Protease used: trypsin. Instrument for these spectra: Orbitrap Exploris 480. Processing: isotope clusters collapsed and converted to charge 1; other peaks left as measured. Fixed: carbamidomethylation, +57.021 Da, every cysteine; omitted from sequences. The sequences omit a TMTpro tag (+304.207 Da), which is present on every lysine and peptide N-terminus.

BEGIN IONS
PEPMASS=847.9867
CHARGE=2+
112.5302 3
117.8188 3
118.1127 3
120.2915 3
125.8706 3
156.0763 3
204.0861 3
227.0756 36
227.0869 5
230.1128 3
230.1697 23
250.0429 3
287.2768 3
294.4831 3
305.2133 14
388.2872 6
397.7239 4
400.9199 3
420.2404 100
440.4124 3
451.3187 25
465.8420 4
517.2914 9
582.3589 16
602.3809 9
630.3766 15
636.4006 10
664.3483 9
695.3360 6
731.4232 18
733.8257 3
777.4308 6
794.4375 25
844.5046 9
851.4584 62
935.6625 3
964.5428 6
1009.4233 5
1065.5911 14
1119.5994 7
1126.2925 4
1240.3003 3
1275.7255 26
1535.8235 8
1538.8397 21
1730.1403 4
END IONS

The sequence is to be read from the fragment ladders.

The precursor is at m/z 847.9867, its charge is 2+, and its neutral mass is 1693.959 Da.

y ions: C-terminus first, starting mass water plus a proton (19.018):
y1 451.3187: +432.3009 = K(+304.21)
y2 582.3589: +131.0402 = M
y4 794.4375: +212.0786 = possibly D + P
y5 851.4584: +57.0209 = G
y6 964.5428: +113.0844 = L/I
y7 1065.5911: +101.0483 = T
y9 1275.7255: +210.1344 = possibly L/I + P
From the last y ion to the intact peptide (MH+): 419.24 = D with the terminal +304.21

b series | from N-terminus | start H+ (1.007):
b1 420.2404: +419.2331 = D with the terminal +304.21
b2 517.2914: +97.0510 = P
b3 630.3766: +113.0852 = L/I
b4 731.4232: +101.0466 = T
b5 844.5046: +113.0814 = L/I

Reading, N- to C-terminus: DPLTLG<gap 212.0786>MK (unresolved stretches are given as masses). L stands for leucine or isoleucine, which have the same mass.

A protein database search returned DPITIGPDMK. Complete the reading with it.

PD accounts for the 212.0786 gap (calc. 212.080).
Whole peptide: calculated 1693.957 Da, measured 1693.959.

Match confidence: 0.99
Peak annotations: 305.2133 -> whole tag, 420.2404 -> b1+, 451.3187 -> y1+, 517.2914 -> b2+, 582.3589 -> y2+, 602.3809 -> a3+, 630.3766 -> b3+, 731.4232 -> b4+, 794.4375 -> y4+, 844.5046 -> b5+, 851.4584 -> y5+, 964.5428 -> y6+, 1065.5911 -> y7+, 1275.7255 -> y9+